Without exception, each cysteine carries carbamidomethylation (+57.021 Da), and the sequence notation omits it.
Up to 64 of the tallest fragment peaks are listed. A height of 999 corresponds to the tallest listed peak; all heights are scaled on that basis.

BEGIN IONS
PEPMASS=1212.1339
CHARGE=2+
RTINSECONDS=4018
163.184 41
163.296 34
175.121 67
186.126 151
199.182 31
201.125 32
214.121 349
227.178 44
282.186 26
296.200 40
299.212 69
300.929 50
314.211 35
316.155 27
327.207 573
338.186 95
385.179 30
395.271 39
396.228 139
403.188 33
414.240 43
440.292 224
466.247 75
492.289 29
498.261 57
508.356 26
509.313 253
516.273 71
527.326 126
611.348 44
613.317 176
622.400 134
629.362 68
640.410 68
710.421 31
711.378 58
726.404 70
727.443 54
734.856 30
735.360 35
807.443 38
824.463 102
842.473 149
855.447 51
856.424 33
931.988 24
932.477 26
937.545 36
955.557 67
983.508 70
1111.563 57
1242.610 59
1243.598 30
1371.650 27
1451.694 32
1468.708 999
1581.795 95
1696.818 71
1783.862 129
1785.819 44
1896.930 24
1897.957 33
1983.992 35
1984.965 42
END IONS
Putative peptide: NVLLSLSDIPEMQQEIFQYR, almost certain, 99%
Elemental formula: C108H171N27O34S
Cleavages seen: 18 of 19
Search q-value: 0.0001
Order not fixed by the main ion series: N1-V2
Annotated peaks: y1 (175.121) | y2 (338.186) | y3 (466.247) | y4 (613.317) | y5 (726.404) | y6 (855.447) | y7 (983.508) | y8 (1111.563) | y9 (1242.610) | y10 (1371.650) | y11 (1468.708) | y11++ (734.856) | y12 (1581.795) | y13 (1696.818) | y14 (1783.862) | y15 (1896.930) | b2 (214.121) | b3 (327.207) | b4 (440.292) | b5 (527.326) | b6 (640.410) | b7 (727.443) | b8 (842.473) | b9 (955.557) | b5-H2O (509.313) | b6-H2O (622.400) | b7-NH3 (710.421) | b8-H2O (824.463) | b9-H2O (937.545) | a2 (186.126) | a3 (299.212) | LL-CO internal (199.182) | LS internal (201.125) | LL internal (227.178) | LLS-H2O internal (296.200) | LLS internal (314.211) | LSD internal (316.155) | SLSD internal (403.188) | y11++ isotope (735.360)

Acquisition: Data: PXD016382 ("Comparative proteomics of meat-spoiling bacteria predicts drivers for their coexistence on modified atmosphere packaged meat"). The sample: material: bacterial cells; medium: meat simulation medium; time: exponential growth phase. Protease used: trypsin. Measured on Q Exactive HF-X (HCD).